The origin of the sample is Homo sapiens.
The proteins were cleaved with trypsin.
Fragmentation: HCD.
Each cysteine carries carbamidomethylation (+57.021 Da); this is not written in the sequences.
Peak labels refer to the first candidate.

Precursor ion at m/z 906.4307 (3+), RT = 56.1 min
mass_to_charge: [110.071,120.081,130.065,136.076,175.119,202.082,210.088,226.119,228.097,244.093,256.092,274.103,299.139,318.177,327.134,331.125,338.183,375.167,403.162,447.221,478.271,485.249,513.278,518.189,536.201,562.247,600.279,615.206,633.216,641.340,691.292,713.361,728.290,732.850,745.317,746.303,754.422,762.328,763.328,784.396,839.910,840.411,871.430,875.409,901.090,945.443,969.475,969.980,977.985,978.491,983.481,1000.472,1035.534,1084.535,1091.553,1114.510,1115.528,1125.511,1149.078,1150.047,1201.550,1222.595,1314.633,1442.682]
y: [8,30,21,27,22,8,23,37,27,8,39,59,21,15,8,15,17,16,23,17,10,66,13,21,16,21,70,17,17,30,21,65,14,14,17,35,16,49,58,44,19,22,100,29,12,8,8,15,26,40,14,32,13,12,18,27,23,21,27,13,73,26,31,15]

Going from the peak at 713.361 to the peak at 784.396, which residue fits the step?
The spacing comes out at 71.035. That corresponds to alanine (A), residue mass 71.037.

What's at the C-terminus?
The residue is arginine (R).

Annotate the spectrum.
[(175.119, "y1"), (338.183, "y2"), (485.249, "y3"), (600.279, "y4"), (713.361, "y5"), (784.396, "y6"), (871.430, "y7"), (1000.472, "y8"), (1114.510, "y9"), (1201.550, "y10"), (1314.633, "y11"), (1442.682, "y12"), (839.910, "y14++"), (977.985, "y16++"), (1091.553, "y18++"), (1149.078, "y19++"), (1222.595, "y20++"), (274.103, "b3"), (536.201, "b5"), (763.328, "b7"), (969.475, "y16-NH3++"), (256.092, "b3-H2O"), (403.162, "b4-H2O"), (518.189, "b5-H2O"), (633.216, "b6-NH3"), (745.317, "b7-H2O"), (746.303, "b7-NH3"), (202.082, "int SN"), (244.093, "int NE"), (331.125, "int SNE"), (447.221, "int AIDF"), (513.278, "int YLHV"), (110.071, "H immonium"), (120.081, "F immonium"), (136.076, "Y immonium"), (840.411, "y14++ isotope"), (969.980, "y16-NH3++ isotope"), (978.491, "y16++ isotope")]

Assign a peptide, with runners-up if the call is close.
DGTFDNIYLHVQISNESAIDFYR
Estimated confidence: confident, 99%

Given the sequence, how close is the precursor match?
The computed m/z is 906.4329; the error is therefore -2.4 ppm.

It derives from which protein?
N-alpha-acetyltransferase 50 (NAA50, Q9GZZ1), residues 103 to 125.

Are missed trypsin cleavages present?
The peptide contains none.

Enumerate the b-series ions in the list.
b3, b5 and b7.